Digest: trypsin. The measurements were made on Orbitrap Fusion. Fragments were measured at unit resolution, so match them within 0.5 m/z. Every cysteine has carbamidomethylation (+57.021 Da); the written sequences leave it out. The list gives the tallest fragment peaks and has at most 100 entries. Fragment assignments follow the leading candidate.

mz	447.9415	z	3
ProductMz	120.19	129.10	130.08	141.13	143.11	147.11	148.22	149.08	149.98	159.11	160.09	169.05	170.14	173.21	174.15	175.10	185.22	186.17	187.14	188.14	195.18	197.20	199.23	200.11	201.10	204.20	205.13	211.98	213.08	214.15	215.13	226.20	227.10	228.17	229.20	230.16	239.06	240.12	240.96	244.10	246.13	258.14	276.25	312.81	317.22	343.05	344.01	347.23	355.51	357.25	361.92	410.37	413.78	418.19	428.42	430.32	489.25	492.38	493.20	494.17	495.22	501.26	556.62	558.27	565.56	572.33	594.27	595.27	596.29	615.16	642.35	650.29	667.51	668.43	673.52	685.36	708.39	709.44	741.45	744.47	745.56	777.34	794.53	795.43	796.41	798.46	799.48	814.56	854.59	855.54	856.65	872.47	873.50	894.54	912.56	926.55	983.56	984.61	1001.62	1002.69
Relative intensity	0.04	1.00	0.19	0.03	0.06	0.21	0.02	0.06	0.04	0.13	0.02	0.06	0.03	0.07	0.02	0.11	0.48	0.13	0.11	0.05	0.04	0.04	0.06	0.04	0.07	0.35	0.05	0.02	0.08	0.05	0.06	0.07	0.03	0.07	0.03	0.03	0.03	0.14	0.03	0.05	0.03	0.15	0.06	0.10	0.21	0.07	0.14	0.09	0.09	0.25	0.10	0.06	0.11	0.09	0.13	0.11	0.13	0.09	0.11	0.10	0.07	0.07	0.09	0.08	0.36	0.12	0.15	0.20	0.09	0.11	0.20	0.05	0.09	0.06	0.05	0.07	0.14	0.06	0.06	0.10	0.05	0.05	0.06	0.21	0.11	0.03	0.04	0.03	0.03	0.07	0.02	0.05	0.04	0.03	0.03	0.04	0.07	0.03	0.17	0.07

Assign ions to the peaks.
147.11 -> y1 +K, 204.20 -> y2 +G, 317.22 -> y3 +L, 159.11 -> y3^2, 430.32 -> y4 +I, 673.52 -> y6 +DK, 744.47 -> y7 +A, 872.47 -> y8 +Q, 1001.62 -> y9 +E, 565.56 -> y10^2 +K, 615.16 -> y11^2 +V, 213.08 -> b2 +IV, 912.56 -> b8, 129.10 -> y1-H2O, 195.18 -> b2-H2O, 185.22 -> a2, 745.56 -> y7+i, 1002.69 -> y9+i

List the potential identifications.
IVKEQADKILGK
ID confidence: near certain